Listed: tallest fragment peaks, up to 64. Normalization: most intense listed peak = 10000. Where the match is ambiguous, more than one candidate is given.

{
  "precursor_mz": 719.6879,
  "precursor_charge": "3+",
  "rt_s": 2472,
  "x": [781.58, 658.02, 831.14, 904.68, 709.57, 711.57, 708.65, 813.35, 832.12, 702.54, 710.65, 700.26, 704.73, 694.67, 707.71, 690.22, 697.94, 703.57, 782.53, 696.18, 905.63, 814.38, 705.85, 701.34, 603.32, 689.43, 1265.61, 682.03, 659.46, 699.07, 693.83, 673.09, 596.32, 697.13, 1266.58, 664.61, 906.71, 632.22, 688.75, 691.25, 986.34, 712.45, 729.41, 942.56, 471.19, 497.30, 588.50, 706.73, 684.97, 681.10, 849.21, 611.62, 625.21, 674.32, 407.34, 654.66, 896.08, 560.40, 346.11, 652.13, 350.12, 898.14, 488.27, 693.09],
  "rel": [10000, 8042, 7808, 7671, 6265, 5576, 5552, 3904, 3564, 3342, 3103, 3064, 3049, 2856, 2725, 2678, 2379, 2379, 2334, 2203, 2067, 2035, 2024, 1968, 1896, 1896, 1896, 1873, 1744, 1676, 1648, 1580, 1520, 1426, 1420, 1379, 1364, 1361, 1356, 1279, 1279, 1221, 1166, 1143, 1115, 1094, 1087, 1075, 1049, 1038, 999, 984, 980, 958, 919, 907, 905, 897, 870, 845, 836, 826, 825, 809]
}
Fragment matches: 560.40 y5; 659.46 y6 +V; 813.35 y8 +PG; 588.50 y11^2 +PHK; 632.22 y12^2 +S; 831.14 y16^2; 904.68 y17^2 +F; 986.34 y18^2 +Y; 658.02 y18^3; 497.30 b4; 596.32 b5 +V; 673.09 b12^2; 849.21 b16^2; 781.58 b7 or y15^2; 814.38 y8 iso1
Plausible peptides:
#1 N[+0.9840]AYFVNANSPHKPGVVDGNR [90%]
#2 NAYFVNAN[+0.9840]SPHKPGVVDGNR [5%]
These differ only in where the modification sits.
Modified residues: deamidation on N1 | Molecular formula: C94H141N29O30 | Calculated mass: 2156.0399 Da | Mass error: +0.9 ppm | Explained intensity: 35% | Backbone bonds with an ion: 10 of 19 | Order not fixed by the main ion series: N1-A2, N6-N8, P10-K12, P13-G14, D17-R20

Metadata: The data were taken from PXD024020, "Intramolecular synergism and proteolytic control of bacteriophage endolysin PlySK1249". Organisms in this study: Streptococcus agalactiae FSL S3-026 and Streptococcus dysgalactiae subsp. equisimilis SK1249. Proteolytic enzyme: trypsin. MS2 resolution: low (0.5 m/z tolerance).